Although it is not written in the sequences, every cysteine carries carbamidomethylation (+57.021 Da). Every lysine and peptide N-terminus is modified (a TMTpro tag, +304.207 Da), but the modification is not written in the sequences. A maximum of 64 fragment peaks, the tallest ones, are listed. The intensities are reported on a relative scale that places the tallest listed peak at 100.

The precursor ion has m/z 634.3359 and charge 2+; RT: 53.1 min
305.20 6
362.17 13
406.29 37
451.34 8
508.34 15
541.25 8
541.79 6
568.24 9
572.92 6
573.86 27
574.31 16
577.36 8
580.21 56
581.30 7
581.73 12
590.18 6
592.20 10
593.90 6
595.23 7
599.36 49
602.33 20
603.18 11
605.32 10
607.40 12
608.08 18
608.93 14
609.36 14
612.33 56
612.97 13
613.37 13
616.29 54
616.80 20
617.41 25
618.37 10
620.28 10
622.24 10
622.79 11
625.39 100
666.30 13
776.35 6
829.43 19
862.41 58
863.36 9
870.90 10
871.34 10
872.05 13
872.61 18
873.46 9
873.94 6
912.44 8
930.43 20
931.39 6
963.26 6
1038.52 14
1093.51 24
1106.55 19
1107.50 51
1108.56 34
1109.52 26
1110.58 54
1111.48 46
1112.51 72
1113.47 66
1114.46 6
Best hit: TPYYTYR
Confidence in the match: 90%
Alternatives: none close
Formula: C54[13C]7H87N11[15N]2O16; Calculated mass: 1266.6569 Da; Precursor error: +0.3 ppm; Share of listed intensity explained: 23%; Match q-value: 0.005; Protein: Protein containing aminopeptidase domain (KY5_0152c, A0A291Q0F9); Position in protein: 204-210; Order taken from the database: P2-Y3
Peaks accounted for:
305.20 6 ?
362.17 13 ?
406.29 37 b1
451.34 8 ?
508.34 15 ?
541.25 8 ?
541.79 6 ?
568.24 9 ?
572.92 6 ?
573.86 27 ?
574.31 16 ?
577.36 8 ?
580.21 56 ?
581.30 7 ?
581.73 12 ?
590.18 6 ?
592.20 10 ?
593.90 6 ?
595.23 7 ?
599.36 49 ?
602.33 20 y4
603.18 11 ?
605.32 10 ?
607.40 12 ?
608.08 18 ?
608.93 14 ?
609.36 14 ?
612.33 56 ?
612.97 13 ?
613.37 13 ?
616.29 54 ?
616.80 20 ?
617.41 25 ?
618.37 10 ?
620.28 10 ?
622.24 10 ?
622.79 11 ?
625.39 100 p-H2O 2+
666.30 13 b3
776.35 6 ?
829.43 19 b4
862.41 58 y6
863.36 9 y6 isotope
870.90 10 ?
871.34 10 ?
872.05 13 ?
872.61 18 ?
873.46 9 ?
873.94 6 ?
912.44 8 b5-H2O
930.43 20 b5
931.39 6 b5 isotope
963.26 6 ?
1038.52 14 ?
1093.51 24 b6
1106.55 19 ?
1107.50 51 ?
1108.56 34 ?
1109.52 26 ?
1110.58 54 ?
1111.48 46 ?
1112.51 72 ?
1113.47 66 ?
1114.46 6 ?

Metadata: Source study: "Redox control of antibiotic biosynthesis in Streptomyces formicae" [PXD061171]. Sample organism: Streptomyces formicae. Experimental condition: material: whole-cell biomass; medium: SFM agar; time: 5 days growth. Proteins were cut into peptides with trypsin. Acquired on Orbitrap Eclipse with CID. Fragment tolerance: 0.5 m/z.